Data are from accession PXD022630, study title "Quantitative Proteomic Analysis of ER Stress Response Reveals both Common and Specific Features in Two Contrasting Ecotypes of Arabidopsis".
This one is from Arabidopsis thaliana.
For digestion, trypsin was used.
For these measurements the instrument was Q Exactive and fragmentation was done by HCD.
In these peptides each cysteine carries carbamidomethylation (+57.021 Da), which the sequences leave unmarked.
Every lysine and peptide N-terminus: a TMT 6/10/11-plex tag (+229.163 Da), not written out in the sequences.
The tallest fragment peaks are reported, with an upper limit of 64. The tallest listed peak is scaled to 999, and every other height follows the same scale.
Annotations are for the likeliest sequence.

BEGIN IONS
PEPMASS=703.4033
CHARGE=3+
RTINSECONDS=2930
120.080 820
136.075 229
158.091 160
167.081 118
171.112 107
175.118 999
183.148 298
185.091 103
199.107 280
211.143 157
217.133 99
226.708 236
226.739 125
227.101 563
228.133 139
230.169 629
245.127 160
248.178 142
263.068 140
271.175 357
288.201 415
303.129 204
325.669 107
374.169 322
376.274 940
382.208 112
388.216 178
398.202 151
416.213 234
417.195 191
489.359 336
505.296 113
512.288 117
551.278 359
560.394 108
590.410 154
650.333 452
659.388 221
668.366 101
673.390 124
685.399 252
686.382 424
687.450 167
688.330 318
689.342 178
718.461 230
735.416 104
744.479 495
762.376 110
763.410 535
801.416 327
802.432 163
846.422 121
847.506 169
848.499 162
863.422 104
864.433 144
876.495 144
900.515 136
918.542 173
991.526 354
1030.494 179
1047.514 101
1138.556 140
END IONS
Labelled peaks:
y1 376.274
y2 489.359
y3 590.410
y4 687.450
y5 744.479
y10++ 673.390
b3 650.333
b4 763.410
b5 876.495
b6 991.526
b7 1138.556
a4 735.416
a5 848.499
immonium Y 136.075
whole tag 230.169
Interpretation: EYQIIDM(+15.99)LIGPTLK (0.99)
Modified residues: oxidation on M7; Molecular formula: C91[13C]8H164N18[15N]2O27S; Error: -5.9 ppm; Intensity explained: 31%; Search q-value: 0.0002; Measured neutral mass: 2107.188 Da; Residues whose order the peaks leave open: E1-Q3